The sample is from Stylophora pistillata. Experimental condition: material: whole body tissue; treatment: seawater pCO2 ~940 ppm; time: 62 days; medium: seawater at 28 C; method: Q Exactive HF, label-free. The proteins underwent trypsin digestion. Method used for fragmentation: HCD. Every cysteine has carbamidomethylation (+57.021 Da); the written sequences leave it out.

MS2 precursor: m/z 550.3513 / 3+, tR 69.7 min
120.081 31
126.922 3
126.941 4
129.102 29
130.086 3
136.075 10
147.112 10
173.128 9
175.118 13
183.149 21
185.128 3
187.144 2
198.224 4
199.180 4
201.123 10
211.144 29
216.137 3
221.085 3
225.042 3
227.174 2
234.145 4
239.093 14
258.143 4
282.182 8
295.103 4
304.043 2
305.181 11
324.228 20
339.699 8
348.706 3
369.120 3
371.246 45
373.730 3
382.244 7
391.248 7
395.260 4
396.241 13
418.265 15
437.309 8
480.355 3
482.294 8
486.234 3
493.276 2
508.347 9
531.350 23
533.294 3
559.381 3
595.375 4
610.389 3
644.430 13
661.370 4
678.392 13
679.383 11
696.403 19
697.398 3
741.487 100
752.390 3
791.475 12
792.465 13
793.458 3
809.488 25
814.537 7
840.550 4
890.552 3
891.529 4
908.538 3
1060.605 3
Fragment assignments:
147.112,y1 +K
234.145,y2 +S
305.181,y3 +A
418.265,y4 +L
531.350,y5 +I
644.430,y6 +L
741.487,y7 +P
371.246,y7^2
840.550,y8 +V
696.403,b7
348.706,b7^2
809.488,b8 +L
129.102,y1-H2O
130.086,y1-NH3
216.137,y2-H2O
201.123,y4-NH3^2
678.392,b7-H2O
679.383,b7-NH3
339.699,b7-H2O^2
791.475,b8-H2O
792.465,b8-NH3
396.241,b8-H2O^2
890.552,b9-H2O
891.529,b9-NH3
183.149,internal PL-CO
185.128,internal LA
199.180,internal LI-CO
211.144,internal PL
227.174,internal LI
282.182,internal PLA
324.228,internal PLI
437.309,internal PLIL
482.294,internal PLASL
508.347,internal PLILA
Candidates, best first:
  QAKPLASLVPLILASK: high, 99%
Modified residues: none
Chemical formula: C77H137N19O20
Calculated mass: 1648.0287 Da
Explained intensity: 74%
Cleavages seen: 9 of 15
Protein's organism: Stylophora pistillata
Neutral mass: 1648.032 Da
Order taken from the database: Q1-S7